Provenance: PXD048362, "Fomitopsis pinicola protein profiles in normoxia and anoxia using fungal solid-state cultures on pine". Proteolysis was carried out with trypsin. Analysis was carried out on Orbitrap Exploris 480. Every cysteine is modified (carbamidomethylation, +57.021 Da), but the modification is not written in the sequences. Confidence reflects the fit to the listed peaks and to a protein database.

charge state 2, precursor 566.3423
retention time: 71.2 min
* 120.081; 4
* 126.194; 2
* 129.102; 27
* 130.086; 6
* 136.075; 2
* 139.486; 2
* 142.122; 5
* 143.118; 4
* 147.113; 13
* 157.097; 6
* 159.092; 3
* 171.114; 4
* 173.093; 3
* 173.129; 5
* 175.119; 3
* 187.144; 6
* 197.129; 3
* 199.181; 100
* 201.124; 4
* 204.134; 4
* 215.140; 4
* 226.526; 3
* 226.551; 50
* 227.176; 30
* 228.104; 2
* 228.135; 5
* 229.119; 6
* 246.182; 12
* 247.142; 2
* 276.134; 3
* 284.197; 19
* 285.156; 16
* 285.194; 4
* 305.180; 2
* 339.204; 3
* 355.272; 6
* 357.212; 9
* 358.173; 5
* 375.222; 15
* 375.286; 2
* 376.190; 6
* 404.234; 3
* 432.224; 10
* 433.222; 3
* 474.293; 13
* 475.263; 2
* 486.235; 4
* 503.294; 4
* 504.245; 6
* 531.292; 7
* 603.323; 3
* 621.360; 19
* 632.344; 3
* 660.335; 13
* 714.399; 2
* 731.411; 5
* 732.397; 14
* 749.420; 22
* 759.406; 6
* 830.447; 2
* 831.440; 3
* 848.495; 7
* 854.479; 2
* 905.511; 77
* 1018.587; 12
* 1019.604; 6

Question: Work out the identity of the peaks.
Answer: y1 (147.113) | y2 (246.182) | y3 (375.222) | y4 (474.293) | y5 (621.360) | y6 (749.420) | y7 (848.495) | y8 (905.511) | y9 (1018.587) | b2 (227.176) | b3 (284.197) | y1-H2O (129.102) | y1-NH3 (130.086) | y3-H2O (357.212) | y6-H2O (731.411) | y6-NH3 (732.397) | a2 (199.181) | int LG-CO (143.118) | int GV (157.097) | int LG (171.114) | int VE-CO (201.124) | int VQ (228.135) | int VE (229.119) | int FV (247.142) | int QF (276.134) | int GVQ (285.156) | int FVE (376.190) | int GVQF (432.224) | int QFVE (504.245) | imm F (120.081)

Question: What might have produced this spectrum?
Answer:
1) LLGVQFVEVK (99%)

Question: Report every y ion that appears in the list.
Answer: y1, y2, y3, y4, y5, y6, y7, y8 and y9.

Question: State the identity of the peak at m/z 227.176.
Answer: m/z 227.176 is b2: the first 2 residues (LL), charge 1+.

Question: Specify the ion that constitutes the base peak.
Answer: m/z 199.181 represents a2, namely the first 2 residues (LL), charge 1+, minus CO.